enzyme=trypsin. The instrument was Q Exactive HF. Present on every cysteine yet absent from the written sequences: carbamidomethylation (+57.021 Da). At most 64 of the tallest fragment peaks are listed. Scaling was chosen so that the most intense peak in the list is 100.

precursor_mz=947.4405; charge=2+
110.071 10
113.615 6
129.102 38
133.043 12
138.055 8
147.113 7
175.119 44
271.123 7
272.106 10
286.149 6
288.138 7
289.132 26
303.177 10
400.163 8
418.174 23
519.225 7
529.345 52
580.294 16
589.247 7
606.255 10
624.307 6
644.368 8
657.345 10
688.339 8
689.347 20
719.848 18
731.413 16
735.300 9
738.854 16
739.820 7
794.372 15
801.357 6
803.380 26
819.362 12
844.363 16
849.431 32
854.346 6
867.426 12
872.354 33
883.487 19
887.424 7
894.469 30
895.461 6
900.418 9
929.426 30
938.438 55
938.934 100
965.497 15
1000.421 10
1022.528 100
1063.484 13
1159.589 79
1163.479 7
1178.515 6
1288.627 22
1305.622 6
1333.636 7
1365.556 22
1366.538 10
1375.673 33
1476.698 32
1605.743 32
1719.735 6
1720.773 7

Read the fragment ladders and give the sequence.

The precursor ion (m/z 947.4405, charge 2+) has a neutral mass of 1892.866 Da.

y fragments, read from the C-terminus, starting with one water and one proton (19.018):
y1 175.119: +156.101 = R
y2 303.177: +128.058 = Q
y4 529.345: +226.168 = perhaps L/I + L/I
y5 644.368: +115.023 = D
y6 731.413: +87.045 = S
y7 894.469: +163.056 = Y
y8 965.497: +71.028 = A
y9 1022.528: +57.031 = G
y10 1159.589: +137.061 = H
y11 1288.627: +129.038 = E
y12 1375.673: +87.046 = S
End of the y ladder to MH+: 518.20 = a gap (residues unknown)

b series, N-terminal end first, starting from the mass of a proton (1.007):
b2 289.132: +288.125 = perhaps C(+57.02) + K (order unknown)
b3 418.174: +129.042 = E
b4 519.225: +101.051 = T
b5 606.255: +87.030 = S
b6 735.300: +129.045 = E
b7 872.354: +137.054 = H
b? 1000.421: +128.067 = perhaps Q, or A + G (order unknown)
b? 1163.479: +163.058 = Y
b? 1365.556: +202.077 = perhaps A + M, or D + S, or T + T (order unknown)

Combined: [gap 288.125]ETSEHGAYSD[gap 226.168]QR. These steps give only the mass of each gap.

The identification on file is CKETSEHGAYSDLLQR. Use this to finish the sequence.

C[+57.0215]K accounts for the 288.125 gap (calc. 288.126).
LL accounts for the 226.168 gap (calc. 226.168).
The peptide's calculated mass is 1892.869 Da.

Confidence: confident, 99%
Peak identities:
m/z 938.934: precursor-NH3^2
m/z 1022.528: y9
m/z 1159.589: y10
m/z 938.438: precursor-H2O^2
m/z 529.345: y4
m/z 175.119: y1
m/z 1375.673: y12
m/z 872.354: b7
m/z 1476.698: y13
m/z 1605.743: y14
m/z 894.469: y7
m/z 289.132: b2
m/z 803.380: y14^2
m/z 418.174: b3
m/z 1365.556: b12
m/z 1288.627: y11
m/z 731.413: y6
m/z 738.854: y13^2
m/z 844.363: a7
m/z 580.294: y10^2
m/z 965.497: y8
m/z 794.372: y14-H2O^2
m/z 867.426: y15^2
m/z 133.043: a1
m/z 110.071: immonium H
m/z 606.255: b5
m/z 303.177: y2
m/z 272.106: b2-NH3
m/z 1000.421: b9
m/z 735.300: b6
m/z 644.368: y5
m/z 688.339: y12^2
m/z 400.163: b3-H2O
m/z 1163.479: b10
m/z 739.820: b13^2
m/z 271.123: b2-H2O
m/z 519.225: b4
m/z 854.346: b7-H2O
m/z 286.149: y2-NH3
m/z 1719.735: b15